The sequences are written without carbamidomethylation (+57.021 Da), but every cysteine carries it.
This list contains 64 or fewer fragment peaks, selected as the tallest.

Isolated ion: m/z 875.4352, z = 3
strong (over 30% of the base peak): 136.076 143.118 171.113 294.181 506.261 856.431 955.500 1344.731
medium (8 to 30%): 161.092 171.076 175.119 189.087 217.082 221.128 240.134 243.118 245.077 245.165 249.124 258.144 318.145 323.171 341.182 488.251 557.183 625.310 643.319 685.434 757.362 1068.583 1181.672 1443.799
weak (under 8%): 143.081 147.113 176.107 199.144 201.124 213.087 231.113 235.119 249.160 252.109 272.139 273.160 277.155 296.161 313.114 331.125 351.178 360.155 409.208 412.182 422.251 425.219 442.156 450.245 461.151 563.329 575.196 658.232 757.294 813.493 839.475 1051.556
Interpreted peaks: imm Y (136.076), a2 (143.118), y1 (147.113), internal ST-CO (161.092), internal ST-H2O (171.076), b2 (171.113), internal ST (189.087), internal VV (199.144), internal IS (201.124), internal PD (213.087), internal TD (217.082), internal TF-CO (221.128), internal TF-H2O (231.113), internal HP (235.119), b3-H2O (240.134), internal DE (245.077), internal TF (249.124), internal NH (252.109), b3 (258.144), y2-NH3 (277.155), y2 (294.181), internal DNT-H2O (313.114), internal DNT (331.125), b4-H2O (341.182), internal VNH (351.178), internal PDF (360.155), y3 (409.208), internal VVNH (450.245), internal TDED (461.151), b5-H2O (488.251), b5 (506.261), y5-H2O (625.310), y5 (643.319), y6 (757.362), y7 (856.431), y8 (955.500), y9-NH3 (1051.556), y9 (1068.583), y10 (1181.672), y11 (1344.731), y12 (1443.799)
Top candidate: GISTFTDEDNTVYLLVVNHPDFK 99%
Modifications: none
Elemental formula: C119H178N28O39
Calculated monoisotopic mass: 2623.2806 Da
Mass error: +1.2 ppm
Bond coverage: 14 of 22
Source protein: Paraoxonase (PON1, F7DTV1)
Location: 149-171
Species: Equus caballus
Precursor neutral mass: 2623.284 Da
Cleavage: one end was not made by the enzyme
Residues the ladder does not order: G1-I2, T4-F5, T6-T11, H19-P20

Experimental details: organism=Equus caballus. Experimental condition: material: synovial fluid; health: osteochondrosis; extract: ProteoMiner low-abundance protein enrichment, on-bead tryptic digest. enzyme=trypsin. For these measurements the instrument was Q Exactive.